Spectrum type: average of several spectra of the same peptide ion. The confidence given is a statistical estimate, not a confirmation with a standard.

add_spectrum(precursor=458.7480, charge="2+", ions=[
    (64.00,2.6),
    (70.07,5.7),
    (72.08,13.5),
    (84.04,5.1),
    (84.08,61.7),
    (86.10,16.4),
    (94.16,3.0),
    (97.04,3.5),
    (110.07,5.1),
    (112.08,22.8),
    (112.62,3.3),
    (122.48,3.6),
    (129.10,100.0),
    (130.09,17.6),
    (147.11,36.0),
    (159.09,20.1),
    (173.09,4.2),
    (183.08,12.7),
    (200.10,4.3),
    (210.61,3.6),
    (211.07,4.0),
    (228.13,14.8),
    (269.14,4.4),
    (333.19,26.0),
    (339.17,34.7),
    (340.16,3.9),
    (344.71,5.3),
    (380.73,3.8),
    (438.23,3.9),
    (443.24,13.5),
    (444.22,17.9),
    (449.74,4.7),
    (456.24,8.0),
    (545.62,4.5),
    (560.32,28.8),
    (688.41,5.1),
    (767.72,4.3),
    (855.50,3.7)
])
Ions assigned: y1 +K 147.11, y2 +W 333.19, y4 +VQ 560.32, y5 +K 688.41, y5^2 344.71, b4 456.24, y1-H2O 129.10, y1-NH3 130.09, y3-H2O 443.24, y3-NH3 444.22, b2-H2O 211.07, b3-H2O 339.17, b4-H2O 438.23, parent-H2O^2 449.74, int VQ 228.13, imm V 72.08, imm Q-NH3 84.04, imm K-NH3 84.08, imm W 159.09, b3-H2O+i 340.16
ID: E(fo)AKVQWK
How sure: near certain
Other contenders: none
Modifications: formylation on E1
Elemental formula: C42H65N11O12
Calculated monoisotopic mass: 915.4814 Da
Share of listed intensity explained: 79%
Cleavages seen: 5 of 6
Residues whose order the peaks leave open: E1-A2

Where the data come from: Fragmentation was done with HCD.